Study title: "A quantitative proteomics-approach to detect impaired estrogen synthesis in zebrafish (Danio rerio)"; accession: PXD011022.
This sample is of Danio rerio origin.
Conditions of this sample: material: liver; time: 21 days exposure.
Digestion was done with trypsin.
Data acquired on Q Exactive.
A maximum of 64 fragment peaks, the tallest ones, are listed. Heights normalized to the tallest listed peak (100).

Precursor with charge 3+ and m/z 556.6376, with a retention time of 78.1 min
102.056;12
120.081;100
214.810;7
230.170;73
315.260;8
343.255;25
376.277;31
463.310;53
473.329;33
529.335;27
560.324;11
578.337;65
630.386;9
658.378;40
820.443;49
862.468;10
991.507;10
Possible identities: {"[TMT6plex]-LWEFGEVDSK[TMT6plex]": "confident, 99%"}
Molecular formula: C72[13C]8H120N14[15N]2O22
Theoretical neutral mass: 1666.8972 Da
Mass error: -3.7 ppm
Matched intensity: 84%
Bond coverage: 8 of 9
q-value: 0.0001
Source protein: Ependymin-like 1 (epdl1, F1RA32)
Position in protein: 63-72
Observed mass: 1666.891 Da
Peak assignments:
imm. E	102.056
imm. F	120.081
whole tag	230.170
a1	315.260
b1	343.255
y1	376.277
y2	463.310
b2	529.335
y3-H2O	560.324
y3	578.337
a3	630.386
b3	658.378
b5	862.468
b6	991.507